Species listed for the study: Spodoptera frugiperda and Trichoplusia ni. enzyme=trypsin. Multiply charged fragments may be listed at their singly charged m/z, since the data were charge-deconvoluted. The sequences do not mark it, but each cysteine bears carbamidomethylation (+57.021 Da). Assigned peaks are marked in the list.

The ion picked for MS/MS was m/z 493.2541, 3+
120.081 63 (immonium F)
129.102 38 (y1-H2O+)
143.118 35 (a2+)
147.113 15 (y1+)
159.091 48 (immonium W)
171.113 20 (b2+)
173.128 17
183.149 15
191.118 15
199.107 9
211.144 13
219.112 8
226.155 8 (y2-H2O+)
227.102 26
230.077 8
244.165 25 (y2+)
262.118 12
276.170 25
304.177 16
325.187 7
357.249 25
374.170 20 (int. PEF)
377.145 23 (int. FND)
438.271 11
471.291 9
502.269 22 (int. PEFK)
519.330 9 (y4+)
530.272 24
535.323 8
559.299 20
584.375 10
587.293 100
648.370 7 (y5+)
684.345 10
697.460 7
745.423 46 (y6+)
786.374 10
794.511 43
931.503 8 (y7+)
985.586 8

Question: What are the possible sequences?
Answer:
  VAFNDWPEFKPK 0.99

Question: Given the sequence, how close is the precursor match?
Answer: We calculate m/z 493.2540, so the error is +0.2 ppm.